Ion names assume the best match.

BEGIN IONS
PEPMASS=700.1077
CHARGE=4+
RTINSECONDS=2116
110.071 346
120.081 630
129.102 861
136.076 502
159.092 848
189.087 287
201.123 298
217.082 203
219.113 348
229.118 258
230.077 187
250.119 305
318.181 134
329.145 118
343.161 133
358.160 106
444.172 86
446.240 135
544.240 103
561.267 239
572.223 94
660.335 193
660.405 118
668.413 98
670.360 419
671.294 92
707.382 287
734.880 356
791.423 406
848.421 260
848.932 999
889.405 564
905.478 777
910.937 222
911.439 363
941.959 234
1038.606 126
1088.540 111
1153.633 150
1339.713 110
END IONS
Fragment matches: 110.071: imm. H | 120.081: imm. F | 129.102: y1-H2O | 159.092: imm. W | 201.123: int(LD-CO) | 219.113: b2 | 229.118: int(LD) | 230.077: int(ND) | 318.181: b3 | 329.145: int(DVN) | 343.161: int(VQD) | 358.160: int(DLE) | 444.172: int(DVND) | 446.240: b4 | 544.240: b5-NH3 | 561.267: b5 | 660.335: b6 | 660.405: y5 | 670.360: y10++ | 734.880: y11++ | 791.423: y12++ | 848.932: y13++ | 889.405: b8 | 905.478: y14++ | 1038.606: y8 | 1153.633: y9 | 1339.713: y10
First choice: FAVQDVNDVLDLEWDQHLEQKKK
Confidence: near certain
Close rivals: none found
PTMs: none | Formula: C125H193N33O40 | Theoretical neutral mass: 2796.4083 Da | Error: -2.3 ppm | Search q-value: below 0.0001 | Protein match: Nuclear pore complex protein Nup214 (NUP214, P35658) | Protein's organism: Homo sapiens | Observed mass: 2796.402 Da | Stretches of unproven order: F1-A2, N7-D8, Q16-L18, E19-K23

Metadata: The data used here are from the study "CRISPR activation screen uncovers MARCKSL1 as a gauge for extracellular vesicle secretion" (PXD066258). The biological source of the sample is Homo sapiens. The study asks how cells balance plasma membrane budding and late endosome fusion in extracellular vesicle release, following up a CRISPRa screen that identified MARCKSL1 as a regulator of CD63 surface display. These runs are gel bands from TurboID proximity biotinylation pull-downs used to find MARCKSL1 interaction partners in human cells. TurboID streptavidin pull-down gel bands; reduction, alkylation, in-gel trypsin digestion. Digestion was done with trypsin. The method of fragmentation was HCD.